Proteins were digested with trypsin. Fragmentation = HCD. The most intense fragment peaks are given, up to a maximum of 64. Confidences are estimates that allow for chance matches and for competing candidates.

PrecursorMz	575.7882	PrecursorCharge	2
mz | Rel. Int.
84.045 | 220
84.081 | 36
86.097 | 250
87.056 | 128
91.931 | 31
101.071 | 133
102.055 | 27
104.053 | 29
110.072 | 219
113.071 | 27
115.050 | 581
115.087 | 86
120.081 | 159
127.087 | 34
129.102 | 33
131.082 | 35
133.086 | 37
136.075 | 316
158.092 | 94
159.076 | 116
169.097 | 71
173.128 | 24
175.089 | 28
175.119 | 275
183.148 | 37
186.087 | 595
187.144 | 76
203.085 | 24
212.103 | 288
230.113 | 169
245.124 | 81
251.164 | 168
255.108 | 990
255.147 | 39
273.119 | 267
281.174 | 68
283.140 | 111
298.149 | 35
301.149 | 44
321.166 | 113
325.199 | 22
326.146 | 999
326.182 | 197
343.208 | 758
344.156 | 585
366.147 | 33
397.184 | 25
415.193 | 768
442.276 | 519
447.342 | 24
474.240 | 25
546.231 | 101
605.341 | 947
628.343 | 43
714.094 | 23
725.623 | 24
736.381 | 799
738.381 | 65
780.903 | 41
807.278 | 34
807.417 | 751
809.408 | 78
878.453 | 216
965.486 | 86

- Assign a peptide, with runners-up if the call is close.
  (+43.01)-AASAAMYVPAR
Assignment confidence: confident, 99%

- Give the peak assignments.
  87.056 (a1); 104.053 (immonium M); 115.050 (b1); 131.082 (AS-28 internal); 136.075 (immonium Y); 158.092 (a2); 159.076 (AS internal); 169.097 (PA internal); 175.089 (AM-28 internal); 175.119 (y1); 186.087 (b2); 203.085 (AM internal); 212.103 (ASA-18 internal); 230.113 (ASA internal); 245.124 (a3); 255.108 (b3-18); 273.119 (b3); 301.149 (ASAA internal); 325.199 (y3-18); 326.146 (b4-18); 326.182 (y3-17); 343.208 (y3); 344.156 (b4); 366.147 (AMY internal); 397.184 (b5-18); 415.193 (b5); 442.276 (y4); 474.240 (y9-18(2+)); 546.231 (b6); 605.341 (y5); 736.381 (y6); 807.417 (y7); 878.453 (y8); 965.486 (y9)